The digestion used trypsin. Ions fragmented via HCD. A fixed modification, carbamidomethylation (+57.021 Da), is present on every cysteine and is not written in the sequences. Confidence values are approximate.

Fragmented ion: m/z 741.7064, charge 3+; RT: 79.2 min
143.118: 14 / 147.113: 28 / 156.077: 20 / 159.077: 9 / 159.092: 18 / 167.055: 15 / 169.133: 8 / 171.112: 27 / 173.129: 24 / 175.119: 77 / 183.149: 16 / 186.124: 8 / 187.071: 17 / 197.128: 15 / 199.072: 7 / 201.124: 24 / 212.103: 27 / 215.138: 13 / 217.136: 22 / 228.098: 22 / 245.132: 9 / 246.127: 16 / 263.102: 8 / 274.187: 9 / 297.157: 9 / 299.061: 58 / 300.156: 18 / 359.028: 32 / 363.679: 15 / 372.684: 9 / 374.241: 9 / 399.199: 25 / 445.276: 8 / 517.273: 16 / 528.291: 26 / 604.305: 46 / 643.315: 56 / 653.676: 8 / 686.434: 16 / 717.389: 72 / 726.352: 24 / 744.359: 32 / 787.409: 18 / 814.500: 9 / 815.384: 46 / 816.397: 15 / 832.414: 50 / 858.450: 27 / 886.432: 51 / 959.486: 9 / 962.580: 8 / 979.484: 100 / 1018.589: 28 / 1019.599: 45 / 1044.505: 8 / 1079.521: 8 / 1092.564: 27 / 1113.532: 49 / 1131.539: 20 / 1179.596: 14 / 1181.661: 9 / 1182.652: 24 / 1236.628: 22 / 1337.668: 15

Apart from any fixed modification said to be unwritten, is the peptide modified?
Nope.

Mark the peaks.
[(979.484, "y8"), (175.119, "y1"), (717.389, "y6"), (643.315, "b7"), (886.432, "b10"), (832.414, "y7"), (1113.532, "b13-H2O"), (604.305, "y5"), (815.384, "y7-NH3"), (744.359, "b8"), (1092.564, "y9"), (528.291, "b6"), (399.199, "b9-H2O 2+"), (726.352, "b8-H2O"), (173.129, "int SI-CO"), (201.124, "int SI"), (1236.628, "y11"), (1131.539, "b13"), (517.273, "y4"), (363.679, "b8-H2O 2+"), (1337.668, "y12"), (1179.596, "y10"), (159.077, "int GT"), (372.684, "b8 2+"), (263.102, "int FD"), (1044.505, "b12")]

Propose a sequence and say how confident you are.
{"RGTGGVDTAATGSIFDISNLDR": 0.99}

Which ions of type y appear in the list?
y1, y4, y5, y6, y7, y8, y9, y10, y11 and y12.

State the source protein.
Creatine kinase U-type, mitochondrial (CKMT1B, A0A9L0RPV2), residues 377 to 398.